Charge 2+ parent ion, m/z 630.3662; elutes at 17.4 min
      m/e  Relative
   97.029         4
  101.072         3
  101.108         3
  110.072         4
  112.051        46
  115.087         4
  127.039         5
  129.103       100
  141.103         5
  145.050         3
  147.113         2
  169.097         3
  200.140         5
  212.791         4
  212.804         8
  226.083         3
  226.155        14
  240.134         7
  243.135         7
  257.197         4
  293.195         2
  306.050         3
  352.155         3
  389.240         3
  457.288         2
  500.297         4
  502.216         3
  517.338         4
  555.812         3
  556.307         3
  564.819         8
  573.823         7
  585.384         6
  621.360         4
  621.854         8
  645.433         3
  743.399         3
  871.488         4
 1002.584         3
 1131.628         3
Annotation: 389.240 -> y3, 517.338 -> y4, 645.433 -> y5, 1002.584 -> y8, 1131.628 -> y9, 502.216 -> b4, 743.399 -> b6, 871.488 -> b7, 500.297 -> b8^2, 564.819 -> b9^2, 243.135 -> y2-H2O, 240.134 -> b2-H2O, 555.812 -> b9-H2O^2, 556.307 -> b9-NH3^2, 101.108 -> a1, 621.360 -> precursor-H2O^2, 621.854 -> precursor-NH3^2
Potential peptides:
- KEEDLKKKEL (99%)
Molecular formula: C55H98N14O19
Precursor error: +3.6 ppm
Bonds covered: 8 of 9
From protein: Translation initiation factor eIF2B subunit gamma (EIF2B3, Q9NR50)
Location: 249-258
Species: Homo sapiens
Neutral mass: 1258.718 Da

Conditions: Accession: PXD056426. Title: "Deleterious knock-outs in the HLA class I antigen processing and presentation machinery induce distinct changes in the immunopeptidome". Taxonomy: Homo sapiens. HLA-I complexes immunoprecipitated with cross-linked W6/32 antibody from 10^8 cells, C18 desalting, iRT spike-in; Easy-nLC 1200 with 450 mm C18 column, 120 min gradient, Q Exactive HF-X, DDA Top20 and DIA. Sample conditions: strain: HAP1; material: cultured cells; extract: HLA class I immunopeptides (W6/32 immunoprecipitation). Was there a digestion step? No, the peptides were measured without protease treatment. Method used for fragmentation: HCD.